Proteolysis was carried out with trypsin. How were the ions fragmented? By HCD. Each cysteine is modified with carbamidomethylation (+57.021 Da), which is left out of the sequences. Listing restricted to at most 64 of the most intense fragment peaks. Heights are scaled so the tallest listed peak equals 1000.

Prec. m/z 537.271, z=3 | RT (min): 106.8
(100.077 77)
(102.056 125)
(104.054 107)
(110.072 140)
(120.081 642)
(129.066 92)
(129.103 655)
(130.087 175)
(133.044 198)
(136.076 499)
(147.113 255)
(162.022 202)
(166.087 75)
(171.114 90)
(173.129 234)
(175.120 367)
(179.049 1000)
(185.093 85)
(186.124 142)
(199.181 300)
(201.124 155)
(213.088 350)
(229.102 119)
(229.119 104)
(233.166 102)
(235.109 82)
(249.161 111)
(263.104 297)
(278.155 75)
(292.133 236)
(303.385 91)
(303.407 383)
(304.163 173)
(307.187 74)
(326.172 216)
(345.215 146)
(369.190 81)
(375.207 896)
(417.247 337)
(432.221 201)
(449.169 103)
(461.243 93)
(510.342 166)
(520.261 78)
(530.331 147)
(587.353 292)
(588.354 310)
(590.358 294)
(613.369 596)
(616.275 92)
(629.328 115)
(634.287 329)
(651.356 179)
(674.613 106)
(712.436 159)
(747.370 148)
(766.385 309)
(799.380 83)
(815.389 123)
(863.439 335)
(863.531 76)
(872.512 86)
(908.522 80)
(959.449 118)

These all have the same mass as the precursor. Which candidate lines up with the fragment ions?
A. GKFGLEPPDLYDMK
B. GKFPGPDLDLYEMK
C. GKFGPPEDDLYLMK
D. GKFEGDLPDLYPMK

Answer: D
Ion matches (b and y): 3 for A, 3 for B, 3 for C and 11 for D.

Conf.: 99%
Explained peaks:
375.207 → y3
129.103 → y1-H2O
120.081 → imm. F
136.076 → imm. Y
863.439 → y7
634.287 → b6
766.385 → y6
147.113 → y1
326.172 → internal DLP
432.221 → y7 2+
651.356 → y5
130.087 → y1-NH3
747.370 → b7
186.124 → b2
102.056 → imm. E
959.449 → b9
104.054 → imm. M
449.169 → internal FEGD
616.275 → b6-H2O
520.261 → y4-H2O
278.155 → y2